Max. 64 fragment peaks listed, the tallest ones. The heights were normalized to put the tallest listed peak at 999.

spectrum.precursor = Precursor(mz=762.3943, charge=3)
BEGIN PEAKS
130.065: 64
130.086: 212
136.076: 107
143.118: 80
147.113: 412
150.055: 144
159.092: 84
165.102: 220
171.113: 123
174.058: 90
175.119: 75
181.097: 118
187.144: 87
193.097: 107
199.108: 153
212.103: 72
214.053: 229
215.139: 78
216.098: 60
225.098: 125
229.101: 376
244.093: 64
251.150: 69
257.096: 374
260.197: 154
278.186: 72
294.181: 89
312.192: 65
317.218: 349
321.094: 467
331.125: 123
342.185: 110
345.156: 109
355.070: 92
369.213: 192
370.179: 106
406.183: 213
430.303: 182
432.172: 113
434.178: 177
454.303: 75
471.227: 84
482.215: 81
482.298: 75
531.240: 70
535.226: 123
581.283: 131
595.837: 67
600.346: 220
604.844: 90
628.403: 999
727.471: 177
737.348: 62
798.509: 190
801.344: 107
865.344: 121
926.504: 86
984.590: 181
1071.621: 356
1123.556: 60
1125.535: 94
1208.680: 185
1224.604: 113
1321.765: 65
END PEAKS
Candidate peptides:
1) (ac)-MM(ox)ITSQDVLHSWAVPTLGLK, 0.80
2) (ac)-M(ox)MITSQDVLHSWAVPTLGLK, 0.15
The fragments leave the site open.
Protein match: Cytochrome c oxidase subunit 2 (MT-CO2, P00403) | Species: Homo sapiens
Fragment ions (top candidate):
- y1-NH3, 130.086
- internal AV-CO, 143.118
- y1, 147.113
- imm W, 159.092
- internal AV, 171.113
- b1, 174.058
- internal PT-H2O, 181.097
- internal IT-CO, 187.144
- internal PT, 199.108
- internal IT, 215.139
- internal SQ, 216.098
- internal HS, 225.098
- internal QD, 244.093
- internal LH, 251.150
- b2-CH4SO, 257.096
- y2, 260.197
- internal PTL-H2O, 294.181
- internal PTL, 312.192
- y3, 317.218
- b2, 321.094
- internal SQD, 331.125
- internal SWA, 345.156
- internal AVPT, 369.213
- b3-CH4SO, 370.179
- a3, 406.183
- y4, 430.303
- internal TSQD, 432.172
- b3, 434.178
- b4-CH4SO, 471.227
- internal HSWA, 482.215
- internal PTLGL, 482.298
- b4, 535.226
- y11-H2O²⁺, 595.837
- y11²⁺, 604.844
- y6, 628.403
- y7, 727.471
- y8, 798.509
- b7-CH4SO, 801.344
- b7, 865.344
- y17²⁺, 926.504
- y9, 984.590
- y10, 1071.621
- y11, 1208.680
- y12, 1321.765

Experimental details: The sample material stems from Homo sapiens. Sample conditions: clinical group: histologically normal; time: fetal; material: heart; extract: SDS-PAGE gel protein fractionation; method: gel fractionation, LTQ Orbitrap Velos; fraction: 21. The proteins had been digested by trypsin. The fragmentation method was HCD.